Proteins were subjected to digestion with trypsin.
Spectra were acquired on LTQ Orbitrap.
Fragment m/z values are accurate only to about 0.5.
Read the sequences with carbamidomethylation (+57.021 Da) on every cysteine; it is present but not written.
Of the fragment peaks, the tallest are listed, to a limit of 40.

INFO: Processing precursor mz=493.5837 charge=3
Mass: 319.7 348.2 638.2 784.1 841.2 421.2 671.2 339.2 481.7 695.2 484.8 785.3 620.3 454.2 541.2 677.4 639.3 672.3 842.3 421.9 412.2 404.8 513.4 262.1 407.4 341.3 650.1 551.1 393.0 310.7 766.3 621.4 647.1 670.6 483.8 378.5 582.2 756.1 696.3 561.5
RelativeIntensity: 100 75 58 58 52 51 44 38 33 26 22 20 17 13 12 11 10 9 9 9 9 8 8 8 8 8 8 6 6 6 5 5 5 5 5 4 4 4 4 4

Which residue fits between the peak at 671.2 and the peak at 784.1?
The difference is 112.9, which corresponds to leucine or isoleucine (L/I), residue mass 113.1.

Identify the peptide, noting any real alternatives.
K(+6)DYEEIGPSICR(+6), 99%

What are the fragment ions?
319.7 y5++ | 339.2 y6-H2O++ | 348.2 y6++ | 393.0 b6++ | 404.8 y7++ | 412.2 b7-H2O++ | 421.2 b7++ | 454.2 y3 | 513.4 b9++ | 541.2 y4 | 638.2 y5 | 639.3 y5 M+1 | 671.2 b5 | 672.3 b5 M+1 | 695.2 y6 | 696.3 y6 M+1 | 766.3 b6-H2O | 784.1 b6 | 841.2 b7 | 842.3 b7 M+1

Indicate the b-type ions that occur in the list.
b5, b6, b7 and b9.

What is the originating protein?
Actin-related protein 3 (Actr3, Q99JY9), residues 398 to 409.

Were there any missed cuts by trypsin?
No, none.

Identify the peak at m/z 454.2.
Assignment for m/z 454.2: y3, i.e. the last 3 residues (ICR), charge 1+.